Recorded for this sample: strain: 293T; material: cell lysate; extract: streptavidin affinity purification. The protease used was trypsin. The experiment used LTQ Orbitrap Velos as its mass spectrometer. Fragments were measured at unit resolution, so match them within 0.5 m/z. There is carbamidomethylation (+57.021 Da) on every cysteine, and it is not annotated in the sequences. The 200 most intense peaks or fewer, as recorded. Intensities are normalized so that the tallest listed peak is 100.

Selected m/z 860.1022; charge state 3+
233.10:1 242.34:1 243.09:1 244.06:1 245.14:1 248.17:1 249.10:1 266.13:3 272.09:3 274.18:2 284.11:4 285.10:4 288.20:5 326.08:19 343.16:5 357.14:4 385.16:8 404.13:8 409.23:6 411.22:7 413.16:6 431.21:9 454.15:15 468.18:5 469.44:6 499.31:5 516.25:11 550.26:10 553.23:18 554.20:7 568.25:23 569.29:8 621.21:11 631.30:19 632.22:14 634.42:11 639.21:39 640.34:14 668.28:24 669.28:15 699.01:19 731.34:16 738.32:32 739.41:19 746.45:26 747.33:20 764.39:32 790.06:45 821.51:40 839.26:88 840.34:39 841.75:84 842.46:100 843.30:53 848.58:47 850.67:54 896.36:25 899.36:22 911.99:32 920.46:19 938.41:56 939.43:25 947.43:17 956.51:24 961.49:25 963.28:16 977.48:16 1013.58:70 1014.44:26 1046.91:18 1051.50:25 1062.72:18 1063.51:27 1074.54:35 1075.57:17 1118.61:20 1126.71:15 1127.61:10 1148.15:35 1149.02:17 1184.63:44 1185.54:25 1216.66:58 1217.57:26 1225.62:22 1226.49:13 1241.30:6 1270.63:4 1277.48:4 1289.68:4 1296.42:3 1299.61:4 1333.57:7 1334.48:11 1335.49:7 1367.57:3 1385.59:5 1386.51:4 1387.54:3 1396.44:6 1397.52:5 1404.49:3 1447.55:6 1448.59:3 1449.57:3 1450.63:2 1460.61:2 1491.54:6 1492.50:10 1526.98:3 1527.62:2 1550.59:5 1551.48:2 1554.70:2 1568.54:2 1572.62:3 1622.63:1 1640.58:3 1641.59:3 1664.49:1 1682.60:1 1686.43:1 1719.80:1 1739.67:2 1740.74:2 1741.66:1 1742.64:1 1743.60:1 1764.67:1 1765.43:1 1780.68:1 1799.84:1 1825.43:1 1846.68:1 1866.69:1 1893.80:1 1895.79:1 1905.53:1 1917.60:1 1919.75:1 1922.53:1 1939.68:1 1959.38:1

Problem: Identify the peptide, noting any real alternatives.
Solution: PLDQVDIDKENEMLVTVAHFHK
Confidence: secure, 99%

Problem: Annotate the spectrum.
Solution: 839.26 = y7+ | 841.75 = y14++ | 1013.58 = y17++ | 1216.66 = b21++ | 938.41 = y8+ | 790.06 = y20+++ | 1184.63 = y20++ | 840.34 = y7+ isotope | 639.21 = y5+ | 1148.15 = b20++ | 1074.54 = b19++ | 911.99 = b16-H2O++ | 738.32 = y6+ | 764.39 = b13++ | 1063.51 = y18++ | 1051.50 = y9+ | 939.43 = y8+ isotope | 961.49 = b17-H2O++ | 896.36 = b8+ | 668.28 = b6+ | 568.25 = y4+ | 899.36 = y15++ | 920.46 = y8-H2O+ | 739.41 = y6+ isotope | 326.08 = b3+ | 699.01 = b12++ | 553.23 = b5+ | 947.43 = y16-NH3++ or y16-H2O++ | 454.15 = b4+ | 640.34 = y5+ isotope | 634.42 = b11++ | 621.21 = y5-H2O+ | 550.26 = y4-H2O+ | 431.21 = y3+ | 569.29 = y4+ isotope | 554.20 = b5+ isotope | 1396.44 = b12+ | 1241.30 = y21++ | 413.16 = y3-H2O+ | 1397.52 = b12+ isotope | 284.11 = y2+ | 1641.59 = b14+ isotope | 266.13 = y2-H2O+ | 1640.58 = b14+ | 1527.62 = b13+ | 1554.70 = y13+

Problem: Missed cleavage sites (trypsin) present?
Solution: The missed-cleavage count is 1, with no cut after K9.

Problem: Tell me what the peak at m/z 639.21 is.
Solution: mz=639.21; ion=y5+; description=the last 5 residues (AHFHK), charge 1+